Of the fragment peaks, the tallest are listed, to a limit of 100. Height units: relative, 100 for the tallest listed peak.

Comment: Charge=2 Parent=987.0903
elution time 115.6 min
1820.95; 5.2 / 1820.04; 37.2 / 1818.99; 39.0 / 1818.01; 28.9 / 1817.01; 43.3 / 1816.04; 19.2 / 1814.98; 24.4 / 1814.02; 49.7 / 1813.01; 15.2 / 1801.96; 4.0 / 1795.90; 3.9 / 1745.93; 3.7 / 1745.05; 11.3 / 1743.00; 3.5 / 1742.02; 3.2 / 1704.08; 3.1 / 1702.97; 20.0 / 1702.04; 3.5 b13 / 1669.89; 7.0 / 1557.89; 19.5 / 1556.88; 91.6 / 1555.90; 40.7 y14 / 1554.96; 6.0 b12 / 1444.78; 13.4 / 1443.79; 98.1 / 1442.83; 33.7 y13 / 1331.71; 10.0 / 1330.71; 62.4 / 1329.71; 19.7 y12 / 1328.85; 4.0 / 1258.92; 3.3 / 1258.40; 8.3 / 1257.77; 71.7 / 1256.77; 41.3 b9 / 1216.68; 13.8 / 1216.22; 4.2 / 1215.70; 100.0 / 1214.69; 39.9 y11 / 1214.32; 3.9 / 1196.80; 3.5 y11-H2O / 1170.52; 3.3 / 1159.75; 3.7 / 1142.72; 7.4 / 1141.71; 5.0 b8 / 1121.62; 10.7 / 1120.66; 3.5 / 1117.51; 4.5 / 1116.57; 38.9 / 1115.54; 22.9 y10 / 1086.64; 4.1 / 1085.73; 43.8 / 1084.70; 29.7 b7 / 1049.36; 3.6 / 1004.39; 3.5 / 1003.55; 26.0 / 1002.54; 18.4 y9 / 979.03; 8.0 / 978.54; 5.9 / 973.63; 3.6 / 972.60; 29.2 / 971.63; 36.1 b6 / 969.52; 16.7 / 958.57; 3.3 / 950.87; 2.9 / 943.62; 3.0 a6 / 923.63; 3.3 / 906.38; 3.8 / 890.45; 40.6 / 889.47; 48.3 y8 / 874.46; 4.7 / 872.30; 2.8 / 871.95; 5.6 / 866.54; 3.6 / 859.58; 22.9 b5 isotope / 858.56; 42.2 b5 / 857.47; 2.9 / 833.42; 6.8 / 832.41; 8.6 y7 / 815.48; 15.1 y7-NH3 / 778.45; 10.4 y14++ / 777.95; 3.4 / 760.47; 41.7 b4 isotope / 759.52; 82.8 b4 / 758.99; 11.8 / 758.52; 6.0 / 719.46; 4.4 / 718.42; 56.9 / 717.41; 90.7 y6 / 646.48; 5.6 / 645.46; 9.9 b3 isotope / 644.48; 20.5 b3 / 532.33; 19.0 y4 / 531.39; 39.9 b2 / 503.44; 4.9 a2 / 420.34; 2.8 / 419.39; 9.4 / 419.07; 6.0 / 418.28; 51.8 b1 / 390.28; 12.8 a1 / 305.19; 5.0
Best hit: (tmtpro)-LILDVLLGDANLFPR
Est. probability: 99%
Alternatives: none close
Calculated monoisotopic mass: 1972.1682 Da | Source protein: Glucose-6-phosphate 1-dehydrogenase (zwf, A0A291Q587) | Taxon: Streptomyces formicae

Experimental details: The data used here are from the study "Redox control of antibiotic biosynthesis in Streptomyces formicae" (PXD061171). Source organism: Streptomyces formicae. Proteins were cut into peptides with trypsin. Note that the data were acquired on Orbitrap Eclipse with CID fragmentation. Fragment tolerance: 0.5 m/z.